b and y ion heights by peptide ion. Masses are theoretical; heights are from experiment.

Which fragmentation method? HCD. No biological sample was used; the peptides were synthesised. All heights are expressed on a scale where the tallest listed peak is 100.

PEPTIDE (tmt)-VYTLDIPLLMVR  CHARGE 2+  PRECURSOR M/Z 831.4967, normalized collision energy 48
```
934.54/17.0% [b6]
841.53/47.0% [y7]
821.46/100.0% [b5]
728.45/16.0% [y6]
706.43/9.0% [b4]
631.40/2.0% [y5]
593.35/24.0% [b3]
518.31/6.0% [y4]
492.30/25.0% [b2]
405.23/8.0% [y3]
329.24/55.0% [b1]
274.19/8.0% [y2]
175.12/52.0% [y1]
```

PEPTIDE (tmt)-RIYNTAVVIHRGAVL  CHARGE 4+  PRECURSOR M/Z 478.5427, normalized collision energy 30
```
1146.68/1.0% [b8]
1047.61/4.0% [b7]
948.55/4.0% [b6]
864.54/4.0% [y8]
841.00/6.0% [b13(2+)]
765.47/17.0% [y7]
652.39/39.0% [y6]
630.39/5.0% [b9(2+)]
594.02/67.0% [b14(3+)]
573.85/60.0% [b8(2+)]
561.00/100.0% [b13(3+)]
537.32/8.0% [b12(3+)]
524.31/90.0% [b7(2+)]
518.31/7.0% [b11(3+)]
515.33/9.0% [y5]
474.78/59.0% [b6(2+)]
466.28/3.0% [b10(3+)]
439.26/22.0% [b5(2+)]
432.77/2.0% [y8(2+)]
417.25/2.0% [y12(3+)]
388.73/3.0% [b4(2+)]
383.24/6.0% [y7(2+)]
326.70/10.0% [y6(2+)]
231.17/4.0% [y2]
132.10/26.0% [y1]
```

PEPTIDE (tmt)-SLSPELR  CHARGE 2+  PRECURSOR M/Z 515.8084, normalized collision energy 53
```
743.41/4.0% [b5]
714.41/2.0% [y6]
614.37/1.0% [b4]
601.33/3.0% [y5]
517.32/60.0% [b3]
514.30/9.0% [y4]
430.29/45.0% [b2]
317.20/66.0% [b1]
288.20/69.0% [y2]
175.12/100.0% [y1]
```

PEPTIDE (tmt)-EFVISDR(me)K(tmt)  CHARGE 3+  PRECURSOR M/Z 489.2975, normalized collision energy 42
```
1107.67/2.0% [y7]
960.60/3.0% [y6]
920.49/13.0% [b6]
861.54/6.0% [y5]
748.45/5.0% [y4]
718.43/21.0% [b4]
605.35/80.0% [b3]
554.34/21.0% [y7(2+)]
546.39/4.0% [y2]
545.81/6.0% [b7(2+)]
506.28/100.0% [b2]
480.81/7.0% [y6(2+)]
431.27/6.0% [y5(2+)]
376.28/68.0% [y1]
374.73/3.0% [y4(2+)]
359.21/65.0% [b1]
331.21/31.0% [y3(2+)]
273.70/73.0% [y2(2+)]
```

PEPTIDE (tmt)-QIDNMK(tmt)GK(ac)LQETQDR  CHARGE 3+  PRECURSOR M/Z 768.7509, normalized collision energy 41
```
1116.56/21.0% [y9]
1059.54/7.0% [y8]
974.01/4.0% [y14(2+)]
889.44/10.0% [y7]
859.96/17.0% [y12(2+)]
831.42/12.0% [b5]
828.98/6.0% [b10(2+)]
776.35/11.0% [y6]
764.95/11.0% [b9(2+)]
708.41/27.0% [b8(2+)]
700.38/30.0% [b4]
648.29/8.0% [y5]
623.35/9.0% [b7(2+)]
594.84/13.0% [b6(2+)]
586.34/51.0% [b3]
519.25/30.0% [y4]
471.31/19.0% [b2]
418.20/7.0% [y3]
358.23/84.0% [b1]
290.15/6.0% [y2]
175.12/100.0% [y1]
```

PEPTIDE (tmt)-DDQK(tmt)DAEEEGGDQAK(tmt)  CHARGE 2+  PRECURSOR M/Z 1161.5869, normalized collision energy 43
```
1389.69/8.0% [b8]
1262.61/15.0% [y10]
1260.65/14.0% [b7]
1191.57/5.0% [y9]
1131.60/9.0% [b6]
1062.53/9.0% [y8]
1060.57/71.0% [b5]
945.54/12.0% [b4]
933.48/13.0% [y7]
874.40/6.0% [b12(2+)]
804.44/21.0% [y6]
747.42/9.0% [y5]
695.35/5.0% [b8(2+)]
690.40/6.0% [y4]
630.83/7.0% [b7(2+)]
588.28/27.0% [b3]
575.37/44.0% [y3]
460.22/100.0% [b2]
447.31/38.0% [y2]
376.28/67.0% [y1]
345.20/47.0% [b1]
```

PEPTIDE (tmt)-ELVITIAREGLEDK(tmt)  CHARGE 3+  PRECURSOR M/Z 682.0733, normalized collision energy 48
```
969.62/3.0% [b7]
919.49/5.0% [y6]
898.58/2.0% [b6]
843.50/2.0% [y13(2+)]
834.97/2.0% [b13(2+)]
790.45/9.0% [y5]
786.96/2.0% [y12(2+)]
785.50/18.0% [b5]
777.46/1.0% [b12(2+)]
737.43/1.0% [y11(2+)]
733.43/3.0% [y4]
684.45/28.0% [b4]
680.89/1.0% [y10(2+)]
630.36/1.0% [y9(2+)]
620.35/10.0% [y3]
571.37/70.0% [b3]
563.36/2.0% [b8(2+)]
491.30/17.0% [y2]
472.30/70.0% [b2]
376.28/72.0% [y1]
359.21/100.0% [b1]
```

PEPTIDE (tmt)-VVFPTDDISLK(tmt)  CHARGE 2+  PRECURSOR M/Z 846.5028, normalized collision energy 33
```
1363.77/40.0% [y10]
1316.73/6.0% [b10]
1264.70/48.0% [y9]
1203.65/8.0% [b9]
1117.63/97.0% [y8]
1116.61/14.0% [b8]
1020.58/8.0% [y7]
1003.53/30.0% [b7]
919.53/7.0% [y6]
888.50/24.0% [b6]
804.50/32.0% [y5]
773.48/5.0% [b5]
689.48/40.0% [y4]
672.43/2.0% [b4]
632.85/8.0% [y9(2+)]
576.39/29.0% [y3]
575.38/96.0% [b3]
559.32/9.0% [y8(2+)]
489.36/14.0% [y2]
428.31/100.0% [b2]
376.28/36.0% [y1]
329.24/79.0% [b1]
```

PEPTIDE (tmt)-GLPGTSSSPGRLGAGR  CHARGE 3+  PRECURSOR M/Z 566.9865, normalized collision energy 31
```
916.49/19.0% [b8]
829.46/12.0% [b7]
783.46/4.0% [y8]
762.92/32.0% [b15(2+)]
742.43/12.0% [b6]
734.41/7.0% [b14(2+)]
706.88/10.0% [y15(2+)]
698.89/5.0% [b13(2+)]
670.38/7.0% [b12(2+)]
655.40/20.0% [b5]
650.34/100.0% [y14(2+)]
613.84/16.0% [b11(2+)]
601.82/4.0% [y13(2+)]
554.35/14.0% [b4]
522.78/6.0% [y11(2+)]
479.26/5.0% [y10(2+)]
473.28/14.0% [y5]
435.75/9.0% [y9(2+)]
400.28/48.0% [b2]
392.23/18.0% [y8(2+)]
360.20/8.0% [y4]
287.19/10.0% [b1]
175.12/26.0% [y1]
```

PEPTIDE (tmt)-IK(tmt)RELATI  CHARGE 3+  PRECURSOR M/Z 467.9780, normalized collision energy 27
```
635.92/54.8% [b7(2+)]
585.39/33.3% [b6(2+)]
549.87/7.1% [b5(2+)]
530.34/14.3% [y7(2+)]
493.33/16.7% [b4(2+)]
428.81/16.7% [b3(2+)]
350.76/4.8% [b2(2+)]
233.15/100.0% [y2]
132.10/71.5% [y1]
```

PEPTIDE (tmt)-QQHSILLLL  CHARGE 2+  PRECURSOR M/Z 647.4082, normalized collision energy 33
```
1049.63/4.0% [b7]
936.55/6.0% [b6]
823.46/5.0% [b5]
710.38/4.0% [b4]
623.35/4.0% [b3]
581.86/5.0% [b8(2+)]
525.32/28.0% [b7(2+)]
486.29/2.0% [b2]
468.78/100.0% [b6(2+)]
412.23/54.0% [b5(2+)]
355.69/34.0% [b4(2+)]
245.19/5.0% [y2]
132.10/1.0% [y1]
```

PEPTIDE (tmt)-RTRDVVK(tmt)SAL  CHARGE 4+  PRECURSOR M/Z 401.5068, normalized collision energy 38
```
956.58/1.0% [b6]
845.57/2.0% [y6]
700.94/1.0% [b8(2+)]
647.43/5.0% [y4]
643.42/4.0% [b3]
609.37/3.0% [y9(2+)]
491.31/12.0% [b9(3+)]
487.32/5.0% [b2]
478.80/9.0% [b6(2+)]
467.63/36.0% [b8(3+)]
438.62/37.0% [b7(3+)]
423.29/5.0% [y6(2+)]
406.59/1.0% [y9(3+)]
386.27/6.0% [b1]
379.73/20.0% [b4(2+)]
322.21/31.0% [b3(2+)]
319.53/12.0% [b6(3+)]
286.51/18.0% [b5(3+)]
253.49/100.0% [b4(3+)]
215.14/3.0% [b3(3+)]
203.14/10.0% [y2]
193.64/2.0% [b1(2+)]
132.10/40.0% [y1]
```

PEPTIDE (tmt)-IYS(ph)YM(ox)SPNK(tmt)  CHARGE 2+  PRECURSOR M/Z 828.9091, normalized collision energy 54
```
674.40/8.0% [y4]
587.37/39.0% [y3]
506.32/28.0% [b2]
490.32/17.0% [y2]
376.28/47.0% [y1]
343.25/100.0% [b1]
```